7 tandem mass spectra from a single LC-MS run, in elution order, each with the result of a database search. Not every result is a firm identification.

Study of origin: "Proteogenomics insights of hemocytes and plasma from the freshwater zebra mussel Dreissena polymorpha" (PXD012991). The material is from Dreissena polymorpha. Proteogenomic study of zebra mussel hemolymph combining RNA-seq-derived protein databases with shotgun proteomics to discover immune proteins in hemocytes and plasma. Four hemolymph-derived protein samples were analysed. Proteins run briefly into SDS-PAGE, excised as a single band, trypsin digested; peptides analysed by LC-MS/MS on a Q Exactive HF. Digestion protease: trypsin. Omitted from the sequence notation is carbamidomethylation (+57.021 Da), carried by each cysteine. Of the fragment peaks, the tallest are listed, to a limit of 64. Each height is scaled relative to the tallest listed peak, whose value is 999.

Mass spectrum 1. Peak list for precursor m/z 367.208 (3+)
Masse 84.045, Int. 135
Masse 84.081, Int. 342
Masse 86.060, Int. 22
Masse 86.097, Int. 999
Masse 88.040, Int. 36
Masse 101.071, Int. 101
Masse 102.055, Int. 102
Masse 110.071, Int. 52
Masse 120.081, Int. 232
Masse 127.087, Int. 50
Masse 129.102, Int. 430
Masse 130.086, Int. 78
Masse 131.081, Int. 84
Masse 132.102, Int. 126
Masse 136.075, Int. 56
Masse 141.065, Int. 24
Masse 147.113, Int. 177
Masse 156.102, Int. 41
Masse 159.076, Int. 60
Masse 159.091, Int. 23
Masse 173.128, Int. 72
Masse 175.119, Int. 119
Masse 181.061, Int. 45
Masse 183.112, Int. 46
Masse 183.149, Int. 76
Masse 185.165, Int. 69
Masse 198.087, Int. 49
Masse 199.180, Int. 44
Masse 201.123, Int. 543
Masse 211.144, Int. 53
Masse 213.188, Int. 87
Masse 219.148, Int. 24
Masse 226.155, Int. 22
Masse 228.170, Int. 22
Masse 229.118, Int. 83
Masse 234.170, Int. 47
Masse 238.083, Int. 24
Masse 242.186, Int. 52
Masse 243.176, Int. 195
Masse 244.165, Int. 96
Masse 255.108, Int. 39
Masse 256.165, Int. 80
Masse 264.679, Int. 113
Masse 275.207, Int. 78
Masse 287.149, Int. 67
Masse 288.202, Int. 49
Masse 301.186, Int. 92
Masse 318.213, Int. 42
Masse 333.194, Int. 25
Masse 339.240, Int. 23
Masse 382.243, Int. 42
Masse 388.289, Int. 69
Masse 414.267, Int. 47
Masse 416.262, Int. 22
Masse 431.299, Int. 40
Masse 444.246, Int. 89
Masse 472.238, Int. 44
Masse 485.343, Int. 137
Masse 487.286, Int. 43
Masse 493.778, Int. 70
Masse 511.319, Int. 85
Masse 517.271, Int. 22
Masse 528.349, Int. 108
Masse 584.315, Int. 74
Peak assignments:
147.113: y_1
318.213: y_2
431.299: y_3
528.349: y_4
264.679: y_4^2
229.118: b_2
129.102: y_1-H2O
130.086: y_1-NH3
301.186: y_2-NH3
414.267: y_3-NH3
511.319: y_4-NH3
256.165: y_4-NH3^2
88.040: a_1
201.123: a_2
382.243: PLK[Carbamyl] internal
84.045: immonium Q-NH3
84.081: immonium K-NH3
86.097: immonium L/I
101.071: immonium Q
Match: DIQSGAPLK[Carbamyl]K
Match confidence: 0.90
Modifications: carbamylation on K9
Molecular formula: C47H82N14O16
Calculated mass: 1098.6033 Da
Organism: Dreissena polymorpha

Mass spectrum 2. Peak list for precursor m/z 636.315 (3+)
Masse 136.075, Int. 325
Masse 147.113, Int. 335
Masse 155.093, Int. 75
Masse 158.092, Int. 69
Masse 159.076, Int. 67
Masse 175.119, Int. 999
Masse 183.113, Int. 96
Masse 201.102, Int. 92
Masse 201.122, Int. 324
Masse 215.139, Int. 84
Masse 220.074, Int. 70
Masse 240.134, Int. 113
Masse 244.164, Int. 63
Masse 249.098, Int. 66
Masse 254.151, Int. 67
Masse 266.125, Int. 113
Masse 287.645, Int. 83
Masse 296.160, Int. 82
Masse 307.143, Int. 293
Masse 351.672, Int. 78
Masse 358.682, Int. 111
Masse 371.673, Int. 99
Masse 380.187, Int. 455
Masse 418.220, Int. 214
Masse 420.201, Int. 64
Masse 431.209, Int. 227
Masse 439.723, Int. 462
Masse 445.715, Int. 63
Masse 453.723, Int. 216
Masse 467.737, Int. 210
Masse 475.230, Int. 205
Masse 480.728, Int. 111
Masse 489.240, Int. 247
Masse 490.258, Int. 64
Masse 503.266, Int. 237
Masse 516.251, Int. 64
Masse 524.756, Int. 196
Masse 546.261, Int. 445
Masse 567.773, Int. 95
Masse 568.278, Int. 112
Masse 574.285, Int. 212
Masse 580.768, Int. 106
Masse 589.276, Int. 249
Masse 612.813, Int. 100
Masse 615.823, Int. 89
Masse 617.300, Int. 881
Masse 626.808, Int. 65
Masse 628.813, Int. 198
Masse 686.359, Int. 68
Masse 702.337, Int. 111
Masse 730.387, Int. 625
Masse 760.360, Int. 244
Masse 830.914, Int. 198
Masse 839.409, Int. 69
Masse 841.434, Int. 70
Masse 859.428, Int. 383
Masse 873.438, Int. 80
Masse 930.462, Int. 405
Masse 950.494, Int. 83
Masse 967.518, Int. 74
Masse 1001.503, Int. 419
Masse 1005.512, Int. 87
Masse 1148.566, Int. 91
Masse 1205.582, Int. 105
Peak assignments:
175.119: y_1
475.230: y_4
546.261: y_5
617.300: y_6
730.387: y_7
859.428: y_8
930.462: y_9
1001.503: y_10
1148.566: y_11
1205.582: y_12
266.125: b_2
574.285: b_4
287.645: b_4^2
702.337: b_5
351.672: b_5^2
380.187: b_6^2
453.723: b_7^2
489.240: b_8^2
524.756: b_9^2
589.276: b_10^2
158.092: y_1-NH3
249.098: b_2-NH3
420.201: b_3-NH3
371.673: b_6-NH3^2
480.728: b_8-NH3^2
516.251: b_9-NH3^2
580.768: b_10-NH3^2
Match: HQK[Carbamyl]HQGFAAELAANADR
Match confidence: 0.90
Modifications: carbamylation on K3
Molecular formula: C80H123N29O26
Calculated mass: 1905.9194 Da

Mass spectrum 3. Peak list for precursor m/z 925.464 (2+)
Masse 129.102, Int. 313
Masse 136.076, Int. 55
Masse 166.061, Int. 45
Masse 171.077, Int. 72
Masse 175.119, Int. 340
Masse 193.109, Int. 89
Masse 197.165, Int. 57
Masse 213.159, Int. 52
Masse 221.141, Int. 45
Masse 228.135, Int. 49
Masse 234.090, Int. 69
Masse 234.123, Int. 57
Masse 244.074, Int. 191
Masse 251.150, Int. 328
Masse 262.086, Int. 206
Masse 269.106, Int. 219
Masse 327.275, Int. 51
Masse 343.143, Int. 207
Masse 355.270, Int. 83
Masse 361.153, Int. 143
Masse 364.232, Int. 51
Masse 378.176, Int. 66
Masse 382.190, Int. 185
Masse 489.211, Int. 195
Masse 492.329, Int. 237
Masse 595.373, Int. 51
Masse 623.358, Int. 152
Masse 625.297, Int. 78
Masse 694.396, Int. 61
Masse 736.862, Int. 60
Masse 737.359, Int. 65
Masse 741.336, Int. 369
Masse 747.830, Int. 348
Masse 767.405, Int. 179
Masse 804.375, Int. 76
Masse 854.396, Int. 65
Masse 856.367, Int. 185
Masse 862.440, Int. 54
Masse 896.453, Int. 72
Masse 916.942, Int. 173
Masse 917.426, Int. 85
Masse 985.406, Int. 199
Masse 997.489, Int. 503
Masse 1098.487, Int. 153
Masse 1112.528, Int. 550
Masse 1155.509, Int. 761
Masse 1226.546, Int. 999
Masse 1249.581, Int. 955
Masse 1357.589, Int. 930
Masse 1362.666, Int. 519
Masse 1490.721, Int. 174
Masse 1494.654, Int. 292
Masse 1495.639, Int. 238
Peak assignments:
175.119: y_1
741.336: y_6
856.367: y_7
985.406: y_8
1098.487: y_9
1155.509: y_10
1226.546: y_11
1357.589: y_12
1494.654: y_13
747.830: y_13^2
804.375: y_14^2
355.270: b_3
492.329: b_4
327.275: a_3
251.150: LH internal
269.106: HM internal
364.232: LLH internal
382.190: LHM internal
136.076: immonium Y
Match: KLLHMAGIEDCYTAAR isolated at M+1
Match confidence: 0.99
Modifications: only the fixed ones
Molecular formula: C79H129N23O24S2
Calculated mass: 1847.9022 Da

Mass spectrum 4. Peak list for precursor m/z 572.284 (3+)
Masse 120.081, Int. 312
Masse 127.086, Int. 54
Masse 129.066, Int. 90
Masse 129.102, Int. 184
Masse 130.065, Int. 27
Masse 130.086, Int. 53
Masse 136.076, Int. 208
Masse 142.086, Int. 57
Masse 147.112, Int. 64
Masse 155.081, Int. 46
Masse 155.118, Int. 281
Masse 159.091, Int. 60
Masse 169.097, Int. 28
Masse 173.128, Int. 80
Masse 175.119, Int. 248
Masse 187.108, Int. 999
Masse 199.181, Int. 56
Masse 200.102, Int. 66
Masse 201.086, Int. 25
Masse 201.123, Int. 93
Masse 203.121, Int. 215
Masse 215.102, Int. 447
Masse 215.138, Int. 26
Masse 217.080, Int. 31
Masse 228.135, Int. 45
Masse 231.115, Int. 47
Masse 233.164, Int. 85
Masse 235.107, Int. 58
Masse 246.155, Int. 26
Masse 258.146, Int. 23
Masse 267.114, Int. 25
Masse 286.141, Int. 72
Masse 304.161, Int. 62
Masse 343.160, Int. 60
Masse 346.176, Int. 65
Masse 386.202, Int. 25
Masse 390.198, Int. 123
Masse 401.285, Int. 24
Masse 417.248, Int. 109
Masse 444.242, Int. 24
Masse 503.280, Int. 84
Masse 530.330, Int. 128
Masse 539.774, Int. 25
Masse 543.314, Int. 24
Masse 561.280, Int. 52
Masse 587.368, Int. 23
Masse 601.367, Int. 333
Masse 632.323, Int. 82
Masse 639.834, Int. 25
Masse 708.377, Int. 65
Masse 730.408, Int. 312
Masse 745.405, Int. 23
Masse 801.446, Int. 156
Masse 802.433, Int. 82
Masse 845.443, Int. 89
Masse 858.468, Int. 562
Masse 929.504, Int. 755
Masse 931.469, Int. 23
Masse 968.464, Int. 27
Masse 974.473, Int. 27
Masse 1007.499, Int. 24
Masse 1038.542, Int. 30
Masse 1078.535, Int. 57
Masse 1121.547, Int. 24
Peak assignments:
175.119: y_1
708.377: y_5
845.443: y_6
974.473: y_7
1121.547: y_8
561.280: y_8^2
231.115: b_2
346.176: y_5-NH3^2
203.121: a_2
120.081: immonium F
136.076: immonium Y
Match: VMYSLFEHNFK[Carbamyl]TR
Match confidence: 0.70

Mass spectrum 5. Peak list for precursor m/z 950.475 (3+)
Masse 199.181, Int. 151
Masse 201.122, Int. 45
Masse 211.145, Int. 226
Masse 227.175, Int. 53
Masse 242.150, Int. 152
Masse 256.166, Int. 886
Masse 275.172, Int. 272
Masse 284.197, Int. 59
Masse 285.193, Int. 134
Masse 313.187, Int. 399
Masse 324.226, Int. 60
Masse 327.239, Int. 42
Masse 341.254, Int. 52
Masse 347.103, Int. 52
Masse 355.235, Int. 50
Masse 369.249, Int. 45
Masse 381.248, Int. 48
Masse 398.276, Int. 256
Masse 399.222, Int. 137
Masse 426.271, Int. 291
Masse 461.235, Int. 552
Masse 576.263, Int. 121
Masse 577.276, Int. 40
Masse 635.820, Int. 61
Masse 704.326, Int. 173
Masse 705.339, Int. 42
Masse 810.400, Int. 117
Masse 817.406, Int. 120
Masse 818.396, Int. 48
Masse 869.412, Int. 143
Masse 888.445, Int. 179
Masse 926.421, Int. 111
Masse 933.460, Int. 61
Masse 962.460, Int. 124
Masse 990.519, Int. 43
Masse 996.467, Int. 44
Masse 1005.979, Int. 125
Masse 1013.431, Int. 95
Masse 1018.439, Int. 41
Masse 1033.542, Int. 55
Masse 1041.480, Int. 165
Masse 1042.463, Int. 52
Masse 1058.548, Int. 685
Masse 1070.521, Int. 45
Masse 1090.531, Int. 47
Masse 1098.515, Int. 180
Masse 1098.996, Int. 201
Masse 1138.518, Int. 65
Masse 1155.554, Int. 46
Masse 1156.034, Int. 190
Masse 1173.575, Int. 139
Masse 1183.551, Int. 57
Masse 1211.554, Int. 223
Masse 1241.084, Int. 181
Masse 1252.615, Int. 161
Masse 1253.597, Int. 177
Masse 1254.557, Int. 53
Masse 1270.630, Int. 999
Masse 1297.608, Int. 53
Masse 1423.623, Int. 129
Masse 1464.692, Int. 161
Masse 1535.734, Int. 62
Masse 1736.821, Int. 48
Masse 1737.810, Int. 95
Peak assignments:
275.172: y_3
461.235: y_5
576.263: y_6
704.326: y_7
817.406: y_8
888.445: y_9
1058.548: y_11
1173.575: y_12
1270.630: y_13
635.820: y_13^2
1464.692: y_15
1535.734: y_16
869.412: y_18^2
962.460: y_19^2
1005.979: y_20^2
1098.515: y_23^2
1156.034: y_24^2
1241.084: y_26^2
1297.608: y_27^2
256.166: b_3
369.249: b_4
426.271: b_5
201.122: y_2-NH3
1155.554: y_12-H2O
1252.615: y_13-H2O
1253.597: y_13-NH3
341.254: a_4
398.276: a_5
199.181: II-CO internal
227.175: II internal
242.150: LQ internal
284.197: IIG internal
313.187: ALQ internal
355.235: AIIG internal
399.222: IGLD internal
Match: AAIIGLDGGASWTTAGHPN[Deamidated]GIALQDGEGAK
Match confidence: 0.99
Modifications: deamidation on N19
Molecular formula: C123H193N35O43
Calculated mass: 2848.3992 Da
Organism: Dreissena polymorpha

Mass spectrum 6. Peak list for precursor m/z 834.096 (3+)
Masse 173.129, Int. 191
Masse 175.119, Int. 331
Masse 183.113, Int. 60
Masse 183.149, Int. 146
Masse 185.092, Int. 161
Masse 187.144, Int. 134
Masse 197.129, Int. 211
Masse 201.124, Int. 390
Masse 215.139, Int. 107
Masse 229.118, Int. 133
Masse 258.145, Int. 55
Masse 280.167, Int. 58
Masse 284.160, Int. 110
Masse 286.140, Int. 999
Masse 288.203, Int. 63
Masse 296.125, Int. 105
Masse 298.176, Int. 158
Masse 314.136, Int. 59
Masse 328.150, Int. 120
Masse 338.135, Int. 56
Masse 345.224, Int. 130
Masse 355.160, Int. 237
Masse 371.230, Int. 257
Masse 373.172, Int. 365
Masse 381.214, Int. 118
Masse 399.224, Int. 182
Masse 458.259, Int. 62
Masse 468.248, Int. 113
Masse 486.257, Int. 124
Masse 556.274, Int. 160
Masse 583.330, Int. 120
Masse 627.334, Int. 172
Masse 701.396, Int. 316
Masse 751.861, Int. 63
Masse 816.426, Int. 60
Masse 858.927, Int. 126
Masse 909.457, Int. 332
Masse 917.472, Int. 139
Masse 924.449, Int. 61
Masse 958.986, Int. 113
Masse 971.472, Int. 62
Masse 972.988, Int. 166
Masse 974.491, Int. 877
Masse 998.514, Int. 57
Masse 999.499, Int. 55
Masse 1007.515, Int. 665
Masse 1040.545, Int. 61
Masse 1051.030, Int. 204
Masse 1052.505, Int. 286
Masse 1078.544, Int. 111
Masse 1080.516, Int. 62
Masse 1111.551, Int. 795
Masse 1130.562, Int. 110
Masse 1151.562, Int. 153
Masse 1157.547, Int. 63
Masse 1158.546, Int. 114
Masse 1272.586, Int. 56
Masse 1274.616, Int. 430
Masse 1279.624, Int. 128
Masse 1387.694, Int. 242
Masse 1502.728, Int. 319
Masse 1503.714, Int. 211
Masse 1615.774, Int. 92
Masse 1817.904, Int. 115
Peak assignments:
175.119: y_1
345.224: y_3
701.396: y_6
816.426: y_7
917.472: y_8
974.491: y_9
1111.551: y_10
556.274: y_10^2
1274.616: y_11
1387.694: y_12
1502.728: y_13
751.861: y_13^2
858.927: y_15^2
1817.904: y_16
909.457: y_16^2
958.986: y_17^2
1007.515: y_18^2
1051.030: y_19^2
286.140: b_3
399.224: b_4
486.257: b_5
998.514: y_18-H2O^2
381.214: b_4-H2O
468.248: b_5-H2O
258.145: a_3
371.230: a_4
458.259: a_5
173.129: LS-CO internal
183.113: LS-H2O internal
185.092: SP internal
187.144: TL-CO internal
197.129: PV internal
201.124: LS internal
215.139: TL internal
229.118: DL internal
280.167: LSP-H2O internal
284.160: SPV internal
298.176: LSP internal
373.172: GDLS internal
627.334: PVTTLD internal
Match: LGDLSPVTTLDLYHGTDNLEAVR isolated at M+1
Match confidence: 0.99
Modifications: none
Molecular formula: C109H175N29O38
Calculated mass: 2498.2653 Da

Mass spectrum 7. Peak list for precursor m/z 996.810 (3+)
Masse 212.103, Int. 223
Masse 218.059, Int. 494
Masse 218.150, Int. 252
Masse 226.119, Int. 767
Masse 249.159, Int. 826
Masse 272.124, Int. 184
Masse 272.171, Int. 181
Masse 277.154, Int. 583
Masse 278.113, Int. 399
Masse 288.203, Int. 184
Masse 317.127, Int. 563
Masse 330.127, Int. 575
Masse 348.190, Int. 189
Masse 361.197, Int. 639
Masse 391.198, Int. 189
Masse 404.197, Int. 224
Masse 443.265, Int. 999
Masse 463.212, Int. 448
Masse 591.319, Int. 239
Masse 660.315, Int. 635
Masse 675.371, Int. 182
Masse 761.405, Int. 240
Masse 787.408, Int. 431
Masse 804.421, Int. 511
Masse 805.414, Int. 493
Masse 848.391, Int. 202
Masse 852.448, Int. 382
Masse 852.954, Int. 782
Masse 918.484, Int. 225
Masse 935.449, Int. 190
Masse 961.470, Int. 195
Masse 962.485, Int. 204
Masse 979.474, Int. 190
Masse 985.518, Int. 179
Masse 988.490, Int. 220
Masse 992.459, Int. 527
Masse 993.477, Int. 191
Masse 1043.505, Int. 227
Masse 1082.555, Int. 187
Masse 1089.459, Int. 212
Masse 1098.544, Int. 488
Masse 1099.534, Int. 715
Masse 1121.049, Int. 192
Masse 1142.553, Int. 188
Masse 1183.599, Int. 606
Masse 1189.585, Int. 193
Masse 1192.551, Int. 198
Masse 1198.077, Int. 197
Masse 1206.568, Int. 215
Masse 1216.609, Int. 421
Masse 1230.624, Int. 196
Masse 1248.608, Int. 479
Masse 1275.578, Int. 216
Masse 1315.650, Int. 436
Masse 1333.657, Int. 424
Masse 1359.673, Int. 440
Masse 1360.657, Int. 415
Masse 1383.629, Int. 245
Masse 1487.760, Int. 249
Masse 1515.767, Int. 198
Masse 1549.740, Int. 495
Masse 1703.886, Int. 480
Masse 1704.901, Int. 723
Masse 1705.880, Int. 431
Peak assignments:
218.150: y_2
660.315: y_6
848.391: y_8
961.470: y_9
1098.544: y_10
1703.886: y_17
852.448: y_17^2
1198.077: y_23^2
277.154: b_2
348.190: b_3
1189.585: y_23-NH3^2
249.159: a_2
852.954: y_17^2 iso1
1704.901: y_17 iso1
Match: IYAEDPNN[Deamidated]SFMPGAGPLLHLSTPETDAK isolated at M+2
Match confidence: 0.45
Alternatives: IYAEDPN[Deamidated]NSFMPGAGPLLHLSTPETDAK isolated at M+2 [0.45]
Organism: Dreissena polymorpha